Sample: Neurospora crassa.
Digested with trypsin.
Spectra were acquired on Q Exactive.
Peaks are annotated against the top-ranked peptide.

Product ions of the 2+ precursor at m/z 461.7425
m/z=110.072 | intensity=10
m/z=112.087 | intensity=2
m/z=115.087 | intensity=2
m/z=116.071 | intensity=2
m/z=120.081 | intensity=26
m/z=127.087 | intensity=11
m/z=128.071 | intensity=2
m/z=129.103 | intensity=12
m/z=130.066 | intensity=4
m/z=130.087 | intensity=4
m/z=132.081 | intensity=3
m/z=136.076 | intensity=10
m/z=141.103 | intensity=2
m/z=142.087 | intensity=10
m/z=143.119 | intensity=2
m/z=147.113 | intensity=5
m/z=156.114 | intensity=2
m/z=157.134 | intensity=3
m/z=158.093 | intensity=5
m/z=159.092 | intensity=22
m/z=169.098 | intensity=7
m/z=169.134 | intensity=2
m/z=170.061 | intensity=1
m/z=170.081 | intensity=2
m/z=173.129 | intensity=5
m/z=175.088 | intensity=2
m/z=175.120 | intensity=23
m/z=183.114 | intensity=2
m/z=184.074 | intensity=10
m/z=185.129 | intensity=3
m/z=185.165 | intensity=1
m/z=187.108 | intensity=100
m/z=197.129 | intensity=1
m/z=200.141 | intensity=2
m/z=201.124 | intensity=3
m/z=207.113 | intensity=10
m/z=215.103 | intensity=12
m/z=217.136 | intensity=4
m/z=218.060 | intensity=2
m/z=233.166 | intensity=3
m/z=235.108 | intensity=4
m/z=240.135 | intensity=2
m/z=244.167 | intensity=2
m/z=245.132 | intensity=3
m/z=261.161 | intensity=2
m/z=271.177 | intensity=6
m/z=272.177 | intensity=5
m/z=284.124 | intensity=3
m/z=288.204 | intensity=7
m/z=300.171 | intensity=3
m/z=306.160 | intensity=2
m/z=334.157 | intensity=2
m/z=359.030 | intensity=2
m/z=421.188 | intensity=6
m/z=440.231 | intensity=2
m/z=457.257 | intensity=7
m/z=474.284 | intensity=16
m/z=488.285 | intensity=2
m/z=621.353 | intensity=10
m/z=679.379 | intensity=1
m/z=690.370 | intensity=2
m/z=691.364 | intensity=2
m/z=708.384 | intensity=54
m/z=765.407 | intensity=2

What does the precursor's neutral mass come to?
By the relation M = (m/z − 1.00728) × 2, M is 921.470 Da.

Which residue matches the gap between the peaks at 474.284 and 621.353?
Difference 147.069, in line with phenylalanine (F) (residue mass 147.068).

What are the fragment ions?
- 112.087: imm R-NH3
- 120.081: imm F
- 158.093: y1-NH3
- 159.092: imm W
- 175.120: y1
- 187.108: a2
- 207.113: internal-SF-CO
- 215.103: b2
- 235.108: internal-SF
- 271.177: y2-NH3
- 272.177: internal-WL-CO
- 284.124: b3-H2O
- 288.204: y2
- 300.171: internal-WL
- 306.160: internal-FW-CO
- 334.157: internal-FW
- 421.188: internal-SFW
- 457.257: y3-NH3
- 474.284: y3
- 621.353: y4
- 690.370: y5-H2O
- 691.364: y5-NH3
- 708.384: y5

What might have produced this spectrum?
#1 DVSFWLR, secure, 99%